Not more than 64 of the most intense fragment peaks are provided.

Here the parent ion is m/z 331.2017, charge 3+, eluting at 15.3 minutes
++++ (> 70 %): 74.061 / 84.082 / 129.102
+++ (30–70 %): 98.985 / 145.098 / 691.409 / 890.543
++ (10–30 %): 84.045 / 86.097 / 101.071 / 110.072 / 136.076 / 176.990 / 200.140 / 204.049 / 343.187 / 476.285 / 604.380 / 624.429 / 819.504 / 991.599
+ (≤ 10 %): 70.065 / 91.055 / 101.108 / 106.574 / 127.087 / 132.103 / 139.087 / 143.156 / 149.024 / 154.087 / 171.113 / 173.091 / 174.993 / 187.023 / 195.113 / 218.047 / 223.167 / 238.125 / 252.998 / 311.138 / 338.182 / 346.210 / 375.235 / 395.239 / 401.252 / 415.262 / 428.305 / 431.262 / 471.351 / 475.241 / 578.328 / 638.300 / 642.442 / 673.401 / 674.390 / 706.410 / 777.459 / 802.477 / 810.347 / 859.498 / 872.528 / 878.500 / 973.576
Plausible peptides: {"TAKSKTRSL": "confident, 99%"}
Error: +1.1 ppm
Intensity explained: 48%
Protein: Rho GTPase-activating protein 7 (DLC1, Q96QB1)
Location: 659-667
Taxon: Homo sapiens
Precursor neutral mass: 990.583 Da
Residues whose order the peaks leave open: R7-S8
Fragment ions:
K-NH3 immonium	84.08
a1	74.06
y6	691.41
a2	145.10
y8	890.54
y4	476.29
L/I immonium	86.10
y7	819.50
y5	604.38
b2	173.09
y6-NH3	674.39
y6-H2O	673.40
y3	375.24
y7-NH3	802.48
y8-H2O	872.53
y7-H2O^2	401.25
y1	132.10
y6^2	346.21
K immonium	101.11

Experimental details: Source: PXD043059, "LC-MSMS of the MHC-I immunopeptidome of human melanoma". Sample origin: Homo sapiens. The spectra come from peptides that were not subjected to protease digestion. The data come from orbitrap.